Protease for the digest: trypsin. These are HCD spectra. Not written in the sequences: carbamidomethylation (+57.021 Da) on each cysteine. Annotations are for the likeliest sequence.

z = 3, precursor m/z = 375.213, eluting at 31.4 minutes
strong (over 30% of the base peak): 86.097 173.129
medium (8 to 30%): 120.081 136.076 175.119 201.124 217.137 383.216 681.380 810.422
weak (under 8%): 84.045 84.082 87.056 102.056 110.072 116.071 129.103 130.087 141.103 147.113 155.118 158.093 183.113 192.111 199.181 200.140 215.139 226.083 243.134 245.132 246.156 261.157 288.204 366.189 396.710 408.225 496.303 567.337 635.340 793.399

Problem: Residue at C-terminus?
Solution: R, arginine.

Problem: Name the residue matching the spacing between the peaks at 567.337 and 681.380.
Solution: gap=114.043; residue=asparagine (N); residue mass=114.043

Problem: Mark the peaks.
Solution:
* 175.119 = y1 +R
* 246.156 = y2 +A
* 383.216 = y3 +H
* 192.111 = y3^2
* 496.303 = y4 +I
* 567.337 = y5 +A
* 681.380 = y6 +N
* 810.422 = y7 +E
* 201.124 = b2 +IS
* 158.093 = y1-NH3
* 366.189 = y3-NH3
* 793.399 = y7-NH3
* 396.710 = y7-H2O^2
* 183.113 = b2-H2O
* 173.129 = a2
* 215.139 = internal LE-CO
* 243.134 = internal LE
* 84.045 = imm(E-H2O)
* 86.097 = imm(L/I)
* 87.056 = imm(N)
* 102.056 = imm(E)
* 110.072 = imm(H)

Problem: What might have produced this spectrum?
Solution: ISLENAIHAR
Confidence: very high

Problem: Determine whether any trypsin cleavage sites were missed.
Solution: None present.

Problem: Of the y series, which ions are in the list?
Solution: y1, y2, y3, y4, y5, y6 and y7.

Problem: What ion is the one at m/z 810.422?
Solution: The signal at m/z 810.422 is annotated y7: the last 7 residues (ENAIHAR), charge 1+.